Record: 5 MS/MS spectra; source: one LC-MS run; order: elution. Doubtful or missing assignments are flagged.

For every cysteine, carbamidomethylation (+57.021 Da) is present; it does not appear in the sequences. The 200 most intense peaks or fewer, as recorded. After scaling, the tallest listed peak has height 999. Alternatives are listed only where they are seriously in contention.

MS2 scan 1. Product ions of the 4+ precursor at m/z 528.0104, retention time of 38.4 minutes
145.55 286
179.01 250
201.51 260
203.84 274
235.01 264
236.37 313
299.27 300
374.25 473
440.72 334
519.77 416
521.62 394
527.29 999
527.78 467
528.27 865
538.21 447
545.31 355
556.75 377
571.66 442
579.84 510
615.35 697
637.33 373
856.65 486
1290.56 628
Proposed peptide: M[Oxidation]TTCNQQATAQALKGDARK - 60%; other - 40%
Annotation: y3 (374.25), y11++ (579.84), y12++ (615.35)

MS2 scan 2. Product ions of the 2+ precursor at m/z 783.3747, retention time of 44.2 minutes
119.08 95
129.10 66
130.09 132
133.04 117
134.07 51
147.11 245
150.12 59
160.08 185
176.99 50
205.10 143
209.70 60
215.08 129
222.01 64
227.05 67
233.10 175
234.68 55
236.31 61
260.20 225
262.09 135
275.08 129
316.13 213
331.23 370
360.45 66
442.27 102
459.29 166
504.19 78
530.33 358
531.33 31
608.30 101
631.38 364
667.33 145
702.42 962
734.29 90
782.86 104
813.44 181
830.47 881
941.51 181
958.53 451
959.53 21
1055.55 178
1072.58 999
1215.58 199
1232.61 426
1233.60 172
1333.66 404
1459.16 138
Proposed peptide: MTTCNQQATAQALK - 99%
Annotation: y1-H2O (129.10), y1-NH3 (130.09), immonium C(cam) (133.04), y1 (147.11), a2 (205.10), b2-H2O (215.08), b2 (233.10), y2 (260.20), internal TC (262.09), internal CN (275.08), b3-H2O (316.13), y3 (331.23), y4-NH3 (442.27), y4 (459.29), internal TCNQ (504.19), y5 (530.33), y5 M+1 (531.33), y11-NH3++ (608.30), y6 (631.38), y12++ (667.33), y7 (702.42), y8-NH3 (813.44), y8 (830.47), y9-NH3 (941.51), y9 (958.53), y9 M+1 (959.53), y10-NH3 (1055.55), y10 (1072.58), y11-NH3 (1215.58), y11 (1232.61), y12 (1333.66)

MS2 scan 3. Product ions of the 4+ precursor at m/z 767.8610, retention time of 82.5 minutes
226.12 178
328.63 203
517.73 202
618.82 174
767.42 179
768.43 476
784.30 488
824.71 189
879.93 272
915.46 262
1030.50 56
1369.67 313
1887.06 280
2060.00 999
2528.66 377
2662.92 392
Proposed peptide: M[Oxidation]HENQQPQTEAFELSAAEREAIEHEK - 60%; other - 40%
Annotation: internal QP (226.12), b5++ (328.63), b6 (784.30), y15++ (879.93), y16++ (915.46), y18++ (1030.50), y12 (1369.67), y18 (2060.00)

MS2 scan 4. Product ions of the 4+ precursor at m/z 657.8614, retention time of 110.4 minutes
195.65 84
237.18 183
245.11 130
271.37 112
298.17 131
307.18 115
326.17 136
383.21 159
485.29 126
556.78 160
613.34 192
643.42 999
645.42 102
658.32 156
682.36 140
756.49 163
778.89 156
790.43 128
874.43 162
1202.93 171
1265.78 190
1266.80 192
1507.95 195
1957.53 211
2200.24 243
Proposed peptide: RINTQCTFVENPLDALIPSLKAK - 90%
Annotation: b5-H2O++ (298.17), b5++ (307.18), internal PLD (326.17), b4 (485.29), b5 (613.34), y6 (643.42), y7 (756.49), b13-NH3++ (778.89), b7 (874.43), y12 (1265.78)

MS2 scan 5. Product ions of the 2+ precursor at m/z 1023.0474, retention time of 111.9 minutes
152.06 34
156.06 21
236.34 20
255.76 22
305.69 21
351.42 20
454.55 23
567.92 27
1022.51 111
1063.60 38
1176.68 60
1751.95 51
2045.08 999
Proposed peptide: [Gln->pyro-Glu]-QRVLNNEIILVTCGSAFK - 60%; other - 40%
Annotation: b9 (1063.60), b10 (1176.68), precursor (2045.08)

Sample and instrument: The sample analysed here came from Salmonella enterica subsp. enterica serovar Typhimurium str. 14028S. The sample: strain: 14028s (NCTC 12023); genotype: wild type; material: whole cell lysate; treatment: growth temperature 20 °C; medium: LB medium. For digestion, trypsin was used. Analysis was carried out on Q Exactive.